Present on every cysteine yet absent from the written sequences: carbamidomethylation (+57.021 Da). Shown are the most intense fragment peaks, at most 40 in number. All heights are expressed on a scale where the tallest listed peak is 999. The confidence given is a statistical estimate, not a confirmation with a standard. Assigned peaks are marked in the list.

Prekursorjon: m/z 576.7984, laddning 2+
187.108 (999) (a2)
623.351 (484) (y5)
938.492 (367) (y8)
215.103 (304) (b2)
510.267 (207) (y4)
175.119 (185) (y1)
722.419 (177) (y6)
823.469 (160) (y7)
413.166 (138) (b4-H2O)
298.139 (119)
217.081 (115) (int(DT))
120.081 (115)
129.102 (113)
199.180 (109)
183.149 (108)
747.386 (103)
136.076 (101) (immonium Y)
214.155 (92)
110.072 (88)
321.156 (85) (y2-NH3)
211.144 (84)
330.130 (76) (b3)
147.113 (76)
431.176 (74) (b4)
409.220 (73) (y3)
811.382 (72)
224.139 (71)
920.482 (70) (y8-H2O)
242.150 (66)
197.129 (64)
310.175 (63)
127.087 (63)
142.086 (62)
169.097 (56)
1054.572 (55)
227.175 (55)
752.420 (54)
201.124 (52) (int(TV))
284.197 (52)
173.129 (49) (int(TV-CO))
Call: DVDTVITAYR (99%)
Molecular formula: C50H81N13O18
Calculated monoisotopic mass: 1151.5823 Da
Matched intensity: 68%
Backbone bonds with an ion: 7 of 9
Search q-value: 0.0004

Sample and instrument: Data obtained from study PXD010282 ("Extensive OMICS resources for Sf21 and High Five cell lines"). Organisms in this study: Spodoptera frugiperda and Trichoplusia ni. Recorded for this sample: strain: Sf21; material: cells; extract: tryptic peptides, high pH reversed-phase prefractionated; method: MaxQuant Andromeda peak list, HCD FTMS. Cleaved with trypsin. The software merged each recognised isotope cluster into one peak at charge 1.